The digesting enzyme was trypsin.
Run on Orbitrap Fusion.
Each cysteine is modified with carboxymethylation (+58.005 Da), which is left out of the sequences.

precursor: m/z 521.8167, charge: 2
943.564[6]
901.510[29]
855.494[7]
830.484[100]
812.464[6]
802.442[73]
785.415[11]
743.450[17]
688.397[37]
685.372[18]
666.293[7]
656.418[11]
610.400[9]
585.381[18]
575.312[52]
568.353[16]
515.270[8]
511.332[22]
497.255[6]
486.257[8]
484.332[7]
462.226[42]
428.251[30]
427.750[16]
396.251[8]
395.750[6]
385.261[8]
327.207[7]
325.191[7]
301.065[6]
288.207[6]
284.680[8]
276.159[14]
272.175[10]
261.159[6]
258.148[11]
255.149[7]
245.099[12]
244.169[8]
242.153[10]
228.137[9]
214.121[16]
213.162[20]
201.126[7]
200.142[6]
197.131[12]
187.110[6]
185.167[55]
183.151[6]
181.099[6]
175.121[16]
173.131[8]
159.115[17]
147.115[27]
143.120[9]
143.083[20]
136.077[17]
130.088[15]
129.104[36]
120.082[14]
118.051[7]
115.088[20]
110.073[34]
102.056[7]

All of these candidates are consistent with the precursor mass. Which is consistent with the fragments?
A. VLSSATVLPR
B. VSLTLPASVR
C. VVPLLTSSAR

A - VLSSATVLPR.

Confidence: 0.99
Peak identities: 830.48 = y8, 185.17 = a2, 213.16 = b2, 585.38 = y5, 743.45 = y7, 175.12 = y1, 568.35 = y5-17, 656.42 = y6, 272.18 = y2, 385.26 = y3, 284.68 = y5-17^2, 255.15 = y2-17, 484.33 = y4, 943.56 = y9